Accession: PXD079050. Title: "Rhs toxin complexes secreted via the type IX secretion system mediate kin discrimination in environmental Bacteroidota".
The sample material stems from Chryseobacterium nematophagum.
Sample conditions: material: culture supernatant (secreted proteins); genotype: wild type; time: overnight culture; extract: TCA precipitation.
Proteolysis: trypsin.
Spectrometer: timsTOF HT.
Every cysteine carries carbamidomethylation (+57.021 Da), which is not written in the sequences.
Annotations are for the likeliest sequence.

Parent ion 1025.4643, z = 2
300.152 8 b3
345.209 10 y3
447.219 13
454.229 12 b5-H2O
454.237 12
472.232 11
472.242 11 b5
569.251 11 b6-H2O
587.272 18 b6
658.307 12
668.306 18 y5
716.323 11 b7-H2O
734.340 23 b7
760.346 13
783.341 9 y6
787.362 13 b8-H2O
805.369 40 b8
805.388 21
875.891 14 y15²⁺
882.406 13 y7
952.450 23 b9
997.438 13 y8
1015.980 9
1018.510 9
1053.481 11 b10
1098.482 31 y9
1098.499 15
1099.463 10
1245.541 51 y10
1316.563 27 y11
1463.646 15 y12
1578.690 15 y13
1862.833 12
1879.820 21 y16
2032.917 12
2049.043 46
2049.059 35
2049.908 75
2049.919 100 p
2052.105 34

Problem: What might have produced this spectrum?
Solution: {"GIETADFAFTDVDCYTPK": 0.99}

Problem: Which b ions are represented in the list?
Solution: b3, b5, b6, b7, b8, b9 and b10.

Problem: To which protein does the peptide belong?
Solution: Protein glutaminase domain-containing protein (D1632_06030, A0A3M7LAZ4), residues 155 to 172.

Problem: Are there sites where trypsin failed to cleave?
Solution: Missed cleavages: none.

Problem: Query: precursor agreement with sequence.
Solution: We calculate m/z 1025.4591, so the error is +5.0 ppm.